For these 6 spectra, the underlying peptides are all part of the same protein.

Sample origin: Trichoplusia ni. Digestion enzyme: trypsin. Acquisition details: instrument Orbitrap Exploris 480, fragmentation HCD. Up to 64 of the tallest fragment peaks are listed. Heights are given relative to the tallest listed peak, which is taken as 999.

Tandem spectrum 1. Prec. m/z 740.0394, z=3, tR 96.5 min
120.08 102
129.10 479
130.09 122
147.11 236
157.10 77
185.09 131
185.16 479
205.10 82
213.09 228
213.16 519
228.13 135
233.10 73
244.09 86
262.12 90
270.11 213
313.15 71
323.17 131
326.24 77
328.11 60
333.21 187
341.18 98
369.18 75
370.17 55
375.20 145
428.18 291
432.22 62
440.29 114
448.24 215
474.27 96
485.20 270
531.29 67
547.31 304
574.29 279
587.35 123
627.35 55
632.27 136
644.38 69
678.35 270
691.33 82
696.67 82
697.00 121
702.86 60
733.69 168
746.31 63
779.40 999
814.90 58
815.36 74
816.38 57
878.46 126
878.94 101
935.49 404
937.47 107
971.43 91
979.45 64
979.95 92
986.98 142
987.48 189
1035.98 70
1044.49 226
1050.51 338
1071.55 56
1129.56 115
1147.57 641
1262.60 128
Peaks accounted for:
immonium F	120.08
y1-H2O	129.10
y1-NH3	130.09
y1	147.11
internal-GV	157.10
internal-PS	185.09
a2	185.16
internal-TM-CO	205.10
internal-DP	213.09
b2	213.16
internal-IN	228.13
internal-TM	233.10
internal-QD	244.09
internal-NF	262.12
internal-PDG	270.11
internal-PSQ	313.15
b3	326.24
internal-DPD	328.11
y3	333.21
internal-PDGV	369.18
internal-GPSQ	370.17
internal-INF	375.20
internal-PSQD	428.18
internal-INFG	432.22
b4	440.29
y4	448.24
internal-VINF	474.27
y5	547.31
y11^2	574.29
b5	587.35
b6-NH3	627.35
b6	644.38
y6	678.35
y7	779.40
y16^2	816.38
y8	878.46
y9	935.49
y20-NH3^2	1044.49
y10	1050.51
b10	1071.55
y11-H2O	1129.56
y11	1147.57
y12	1262.60
Ranked matches:
1. LVINFGPSQDPDGVTMVDSVK: firm, 99%

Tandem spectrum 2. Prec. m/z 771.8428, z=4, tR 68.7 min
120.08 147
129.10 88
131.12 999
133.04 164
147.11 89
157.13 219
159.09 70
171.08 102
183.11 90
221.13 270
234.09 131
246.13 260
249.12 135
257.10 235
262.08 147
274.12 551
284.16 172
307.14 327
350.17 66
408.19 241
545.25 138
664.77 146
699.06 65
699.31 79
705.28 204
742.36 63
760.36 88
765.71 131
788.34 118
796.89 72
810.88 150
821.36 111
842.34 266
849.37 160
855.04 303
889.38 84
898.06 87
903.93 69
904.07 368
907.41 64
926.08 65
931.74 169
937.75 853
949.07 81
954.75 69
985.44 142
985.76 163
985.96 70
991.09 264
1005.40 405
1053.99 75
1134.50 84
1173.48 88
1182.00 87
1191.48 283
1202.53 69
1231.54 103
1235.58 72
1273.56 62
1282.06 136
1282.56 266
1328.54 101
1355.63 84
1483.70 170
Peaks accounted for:
immonium F	120.08
y1-H2O	129.10
immonium C(cam)	133.04
y1	147.11
immonium W	159.09
internal-TF-CO	221.13
internal-C[+57.0215]T-CO	234.09
a2	246.13
internal-TF	249.12
internal-C[+57.0215]T	262.08
b2	274.12
y2	307.14
internal-TFT	350.17
y3	408.19
y4	545.25
y9^2	664.77
y5	705.28
y17^3	788.34
y18^3	821.36
y6	842.34
y19^3	855.04
y20^3	904.07
y21^3	937.75
y22^3	991.09
y7	1005.40
y17^2	1182.00
y8	1191.48
y18^2	1231.54
y19-NH3^2	1273.56
y19^2	1282.06
y19^2 M+1	1282.56
y9	1328.54
Ranked matches:
1. LC[+57.0215]TFTVTQREFMNQHWYHC[+57.0215]HTC[+57.0215]K: firm, 99%

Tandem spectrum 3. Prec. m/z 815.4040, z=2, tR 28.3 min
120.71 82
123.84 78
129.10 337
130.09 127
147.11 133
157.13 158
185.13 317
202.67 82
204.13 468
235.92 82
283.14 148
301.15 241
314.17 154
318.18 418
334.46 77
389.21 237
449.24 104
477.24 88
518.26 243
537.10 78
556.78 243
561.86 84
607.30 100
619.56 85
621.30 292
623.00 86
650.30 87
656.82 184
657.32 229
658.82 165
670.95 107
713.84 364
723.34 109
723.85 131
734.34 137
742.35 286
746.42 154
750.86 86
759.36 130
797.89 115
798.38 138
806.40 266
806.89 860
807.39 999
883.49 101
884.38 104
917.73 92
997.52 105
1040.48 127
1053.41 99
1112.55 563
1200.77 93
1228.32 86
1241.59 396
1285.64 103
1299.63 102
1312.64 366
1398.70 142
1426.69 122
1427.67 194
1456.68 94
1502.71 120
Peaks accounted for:
y1-H2O	129.10
y1-NH3	130.09
y1	147.11
a2	157.13
b2	185.13
y2	204.13
y3-NH3	301.15
b3	314.17
y3	318.18
y4	389.21
a4	449.24
b4	477.24
y5	518.26
b9^2	556.78
b10^2	621.30
y11-NH3^2	650.30
b11^2	656.82
b11^2 M+1	657.32
y11^2	658.82
b12^2	713.84
y12^2	723.34
y12^2 M+1	723.85
b13^2	742.35
b6	746.42
parent-H2O^2	806.40
parent-NH3^2	806.89
parent-NH3^2 M+1	807.39
y8	884.38
b8	997.52
y9	1040.48
b9	1112.55
b10	1241.59
b11	1312.64
b12	1426.69
y12-H2O	1427.67
Ranked matches:
1. LAEYIRHNDEANGK: firm, 99%

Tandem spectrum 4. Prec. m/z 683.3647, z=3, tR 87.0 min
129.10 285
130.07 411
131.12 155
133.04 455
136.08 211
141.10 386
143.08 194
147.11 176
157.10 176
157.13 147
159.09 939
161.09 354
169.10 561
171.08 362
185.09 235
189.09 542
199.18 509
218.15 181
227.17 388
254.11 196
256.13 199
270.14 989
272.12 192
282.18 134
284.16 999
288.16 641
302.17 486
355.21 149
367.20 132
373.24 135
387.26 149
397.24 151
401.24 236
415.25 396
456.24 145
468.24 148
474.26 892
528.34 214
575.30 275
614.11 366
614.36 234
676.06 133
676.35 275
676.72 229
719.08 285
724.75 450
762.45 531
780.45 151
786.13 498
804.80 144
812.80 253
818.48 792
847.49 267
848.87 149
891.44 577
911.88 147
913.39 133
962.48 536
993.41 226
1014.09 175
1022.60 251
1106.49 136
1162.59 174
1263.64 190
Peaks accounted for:
y1-H2O	129.10
y1	147.11
a2	161.09
b2-H2O	171.08
b2	189.09
internal-PSS-H2O	254.11
b3-H2O	270.14
internal-PSS	272.12
internal-SIT-H2O	284.16
b3	288.16
internal-SIT	302.17
a4	373.24
internal-SVIP	397.24
b4	401.24
internal-ITSL	415.25
y4-H2O	456.24
y4	474.26
y5	575.30
y6	676.35
y8	891.44
y9	962.48
y11	1162.59
y12	1263.64
Ranked matches:
1. TSVIPSSITSLASQTTPTEK: firm, 99%

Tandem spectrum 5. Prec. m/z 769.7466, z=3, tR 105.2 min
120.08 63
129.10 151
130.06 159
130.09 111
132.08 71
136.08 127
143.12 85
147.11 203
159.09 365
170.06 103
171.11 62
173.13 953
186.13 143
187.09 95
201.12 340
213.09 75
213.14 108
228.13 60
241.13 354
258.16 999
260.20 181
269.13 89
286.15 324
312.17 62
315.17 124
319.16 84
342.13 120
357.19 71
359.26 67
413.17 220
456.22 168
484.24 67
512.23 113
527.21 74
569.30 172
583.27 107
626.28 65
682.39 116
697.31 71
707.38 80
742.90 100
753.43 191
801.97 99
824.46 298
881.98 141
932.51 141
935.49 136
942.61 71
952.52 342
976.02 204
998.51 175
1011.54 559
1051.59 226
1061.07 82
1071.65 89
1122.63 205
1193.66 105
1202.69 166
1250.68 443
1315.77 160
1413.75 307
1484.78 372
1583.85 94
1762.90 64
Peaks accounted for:
y1-H2O	129.10
y1-NH3	130.09
y1	147.11
immonium W	159.09
a2	258.16
y2	260.20
b2	286.15
internal-AGSV	315.17
b3	357.19
y3	359.26
y15^2	801.97
y16^2	881.98
y17^2	932.51
y9	942.61
y18^2	976.02
y19^2	1011.54
y20^2	1061.07
y10	1071.65
y11	1202.69
y12	1315.77
Ranked matches:
1. WVASTC[+57.0215]SSLLMELRAGSVVLK: firm, 99%

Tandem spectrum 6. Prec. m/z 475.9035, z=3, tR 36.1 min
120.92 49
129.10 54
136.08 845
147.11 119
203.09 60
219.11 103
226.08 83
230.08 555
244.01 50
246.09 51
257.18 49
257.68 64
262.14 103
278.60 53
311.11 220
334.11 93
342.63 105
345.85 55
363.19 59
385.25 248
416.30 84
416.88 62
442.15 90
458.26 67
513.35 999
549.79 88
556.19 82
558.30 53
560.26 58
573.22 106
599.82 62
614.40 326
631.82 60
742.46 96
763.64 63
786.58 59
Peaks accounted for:
y1-H2O	129.10
immonium Y	136.08
y1	147.11
internal-MN	246.09
y4^2	257.18
b2	311.11
y3	416.30
b3	442.15
y4	513.35
y9-NH3^2	549.79
b4	556.19
y9^2	558.30
y10-CH4SO^2	599.82
y5	614.40
y10^2	631.82
y6	742.46
Ranked matches:
1. YM[+15.9949]MNQQTPLRK: firm, 99%

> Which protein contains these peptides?
Protein purity of essence (LOC113494523, A0A7E5VK81).